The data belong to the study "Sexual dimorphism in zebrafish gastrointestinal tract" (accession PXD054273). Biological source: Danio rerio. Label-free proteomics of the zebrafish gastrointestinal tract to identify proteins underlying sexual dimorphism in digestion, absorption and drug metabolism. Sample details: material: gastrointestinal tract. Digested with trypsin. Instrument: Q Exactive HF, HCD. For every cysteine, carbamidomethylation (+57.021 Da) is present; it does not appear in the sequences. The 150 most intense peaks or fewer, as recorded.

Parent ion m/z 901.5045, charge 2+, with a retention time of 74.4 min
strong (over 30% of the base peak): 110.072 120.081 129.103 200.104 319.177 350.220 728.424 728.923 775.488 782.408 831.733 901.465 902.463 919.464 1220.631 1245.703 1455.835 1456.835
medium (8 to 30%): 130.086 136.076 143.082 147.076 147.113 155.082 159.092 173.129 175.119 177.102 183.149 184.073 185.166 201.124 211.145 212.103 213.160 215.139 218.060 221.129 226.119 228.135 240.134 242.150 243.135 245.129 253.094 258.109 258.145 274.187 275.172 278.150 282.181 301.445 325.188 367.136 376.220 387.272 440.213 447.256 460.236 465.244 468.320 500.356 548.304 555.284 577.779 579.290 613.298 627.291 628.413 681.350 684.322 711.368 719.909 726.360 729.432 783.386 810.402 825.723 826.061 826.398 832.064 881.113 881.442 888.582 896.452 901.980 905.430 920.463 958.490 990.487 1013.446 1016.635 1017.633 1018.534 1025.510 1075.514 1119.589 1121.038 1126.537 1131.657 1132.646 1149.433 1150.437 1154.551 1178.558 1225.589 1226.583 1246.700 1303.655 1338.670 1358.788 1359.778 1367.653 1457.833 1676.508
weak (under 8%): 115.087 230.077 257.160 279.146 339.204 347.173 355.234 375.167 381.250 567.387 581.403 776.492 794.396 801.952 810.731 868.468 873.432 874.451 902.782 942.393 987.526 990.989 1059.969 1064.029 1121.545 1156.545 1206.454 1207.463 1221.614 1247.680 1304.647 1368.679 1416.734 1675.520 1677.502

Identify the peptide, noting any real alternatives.
AAGFPLNDQLFQLIVR (confident, 99%)

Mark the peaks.
y12 at 1455.84, y12 M+1 at 1456.84, F immonium at 120.08, y12^2+ at 728.42, y10 at 1245.70, a4 at 319.18, b3 at 200.10, y12^2+ M+1 at 728.92, y6 at 775.49, y8 at 1016.64, y12 M+2 at 1457.83, y10 M+1 at 1246.70, y1 at 175.12, y9 at 1131.66, y7 at 888.58, y8 M+1 at 1017.63, b2 at 143.08, y11 at 1358.79, internal PLND at 440.21, internal PLN at 325.19, y2 at 274.19, y5 at 628.41, y3 at 387.27, y12-NH3^2+ at 719.91, y4 at 500.36, y2-NH3 at 257.16, y6 M+1 at 776.49, internal QLI at 355.23, b4 at 347.17, a2 at 115.09, y13^2+ at 801.95
Likely also present: VIHDNFGIEEALM(ox)TTVHAYTATQK/3 at m/z 902.45, with y1 at 147.11, b2 at 213.16, y2 at 275.17, b3 at 350.22, y3 at 376.22, y4 at 447.26, b4 at 465.24, y5 at 548.30, b5 at 579.29, y6 at 711.37, b6 at 726.36, y7 at 782.41, b7 at 783.39, y8 at 919.46, y9 at 1018.53, b9 at 1025.51, y10 at 1119.59, b10 at 1154.55, y11 at 1220.63, b11 at 1225.59, b12 at 1338.67